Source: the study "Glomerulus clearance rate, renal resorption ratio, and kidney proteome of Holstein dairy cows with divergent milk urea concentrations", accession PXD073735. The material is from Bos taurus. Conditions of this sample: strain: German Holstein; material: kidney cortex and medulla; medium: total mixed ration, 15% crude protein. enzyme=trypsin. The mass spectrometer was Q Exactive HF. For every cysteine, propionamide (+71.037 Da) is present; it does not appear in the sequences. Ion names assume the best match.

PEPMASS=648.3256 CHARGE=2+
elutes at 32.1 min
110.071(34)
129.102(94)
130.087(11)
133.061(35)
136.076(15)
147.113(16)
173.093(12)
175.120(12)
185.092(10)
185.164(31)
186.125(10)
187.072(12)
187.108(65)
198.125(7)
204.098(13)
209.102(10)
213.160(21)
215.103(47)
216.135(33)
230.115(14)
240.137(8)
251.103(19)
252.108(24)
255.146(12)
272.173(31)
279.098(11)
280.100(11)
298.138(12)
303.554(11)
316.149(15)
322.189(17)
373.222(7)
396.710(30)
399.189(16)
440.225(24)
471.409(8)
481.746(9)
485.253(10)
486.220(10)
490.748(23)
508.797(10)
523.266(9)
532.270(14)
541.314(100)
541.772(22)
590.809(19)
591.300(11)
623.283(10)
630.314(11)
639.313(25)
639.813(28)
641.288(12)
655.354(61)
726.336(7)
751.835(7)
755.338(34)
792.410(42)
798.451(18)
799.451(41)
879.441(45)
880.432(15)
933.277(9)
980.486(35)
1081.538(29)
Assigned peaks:
175.120: y1
272.173: y2
373.222: y3
541.314: y5
655.354: y6
792.410: y7
396.710: y7²⁺
879.441: y8
440.225: y8²⁺
980.486: y9
490.748: y9²⁺
1081.538: y10
590.809: y11²⁺
215.103: b2
316.149: b3
641.288: b6
755.338: b7
255.146: y2-NH3
481.746: y9-H2O²⁺
532.270: y10-H2O²⁺
298.138: b3-H2O
399.189: b4-H2O
486.220: b5-H2O
623.283: b6-H2O
187.108: a2
639.313: p-H2O²⁺
639.813: p-NH3²⁺
173.093: internal-AT
252.108: internal-HN
110.071: imm H
Peptide matches:
* DVTTSHNPATPR [probable]
PTMs: none | Share of listed intensity explained: 59% | Bonds covered: 10 of 11 | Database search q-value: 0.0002 | Protein's organism: Bos taurus | Peptide ends: one end was not made by the enzyme | Order not shown by the fragments: P8-A9